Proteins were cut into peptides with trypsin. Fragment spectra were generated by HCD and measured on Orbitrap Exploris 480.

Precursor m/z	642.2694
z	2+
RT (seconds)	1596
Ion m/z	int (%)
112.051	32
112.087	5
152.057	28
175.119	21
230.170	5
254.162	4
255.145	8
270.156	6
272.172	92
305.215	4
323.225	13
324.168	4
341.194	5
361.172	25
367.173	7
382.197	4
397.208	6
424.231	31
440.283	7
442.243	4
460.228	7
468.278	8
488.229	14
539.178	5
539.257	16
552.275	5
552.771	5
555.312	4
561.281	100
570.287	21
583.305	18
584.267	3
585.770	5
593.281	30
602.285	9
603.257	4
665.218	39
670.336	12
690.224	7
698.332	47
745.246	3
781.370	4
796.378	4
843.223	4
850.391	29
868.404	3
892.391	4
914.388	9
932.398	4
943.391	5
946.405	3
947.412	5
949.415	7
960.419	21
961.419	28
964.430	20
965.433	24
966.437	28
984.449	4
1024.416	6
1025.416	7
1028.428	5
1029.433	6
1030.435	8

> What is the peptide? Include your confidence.
[TMTpro]-YDDM[Oxidation]S[Phospho]PR
Probability correct: 0.99

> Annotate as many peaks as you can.
* 112.09 = imm. R-NH3
* 175.12 = y1+
* 254.16 = y2-H2O+
* 255.15 = y2-NH3+
* 272.17 = y2+
* 305.22 = cleaved tag
* 341.19 = y3-H3PO4+
* 440.28 = a1+
* 468.28 = b1+
* 488.23 = y4-H3PO4+
* 555.31 = a2+
* 583.31 = b2+
* 593.28 = p-H3PO4++
* 603.26 = y5-H3PO4+
* 670.34 = a3+
* 698.33 = b3+
* 781.37 = b4-CH4SO+
* 914.39 = b5-H3PO4+

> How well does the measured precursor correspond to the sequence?
The deviation from the calculated m/z of 642.2686 is +1.3 ppm.

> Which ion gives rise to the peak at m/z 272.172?
m/z 272.172, ion y2+, the last 2 residues (PR), charge 1+.